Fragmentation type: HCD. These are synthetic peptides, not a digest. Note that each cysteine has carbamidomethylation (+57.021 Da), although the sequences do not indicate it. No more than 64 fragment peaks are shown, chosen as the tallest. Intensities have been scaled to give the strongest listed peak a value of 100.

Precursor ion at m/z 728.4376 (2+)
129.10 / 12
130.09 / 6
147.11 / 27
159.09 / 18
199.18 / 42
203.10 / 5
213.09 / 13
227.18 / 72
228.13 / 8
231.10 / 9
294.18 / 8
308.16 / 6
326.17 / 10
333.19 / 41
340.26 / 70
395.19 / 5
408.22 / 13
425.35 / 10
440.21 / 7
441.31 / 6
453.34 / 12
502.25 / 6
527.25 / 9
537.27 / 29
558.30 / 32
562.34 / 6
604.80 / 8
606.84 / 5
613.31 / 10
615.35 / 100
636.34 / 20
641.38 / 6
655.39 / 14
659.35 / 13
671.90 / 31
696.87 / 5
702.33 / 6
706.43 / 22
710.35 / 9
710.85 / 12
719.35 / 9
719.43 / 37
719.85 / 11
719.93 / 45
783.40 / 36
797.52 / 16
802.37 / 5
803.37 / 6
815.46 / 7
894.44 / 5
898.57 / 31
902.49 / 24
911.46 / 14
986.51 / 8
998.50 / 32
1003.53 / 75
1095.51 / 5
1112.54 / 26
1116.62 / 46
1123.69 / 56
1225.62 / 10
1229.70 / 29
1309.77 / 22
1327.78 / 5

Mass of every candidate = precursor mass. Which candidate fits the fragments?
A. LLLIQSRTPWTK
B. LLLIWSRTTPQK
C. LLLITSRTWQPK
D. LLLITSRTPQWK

(D)

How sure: confident
Ion assignments: 129.10 is y_1-H2O | 130.09 is y_1-NH3 | 147.11 is y_1 | 159.09 is imm. W | 199.18 is a_2 | 227.18 is b_2 | 333.19 is y_2 | 340.26 is b_3 | 425.35 is a_4 | 441.31 is int LLIT | 453.34 is b_4 | 558.30 is y_4 | 562.34 is b_10 2+ | 606.84 is y_10-NH3 2+ | 615.35 is y_10 2+ | 655.39 is b_11 2+ | 659.35 is y_5 | 671.90 is y_11 2+ | 719.43 is parent-H2O 2+ | 719.93 is parent-NH3 2+ | 797.52 is b_7 | 815.46 is y_6 | 898.57 is b_8 | 902.49 is y_7 | 986.51 is y_8-NH3 | 1003.53 is y_8 | 1116.62 is y_9 | 1123.69 is b_10 | 1229.70 is y_10 | 1309.77 is b_11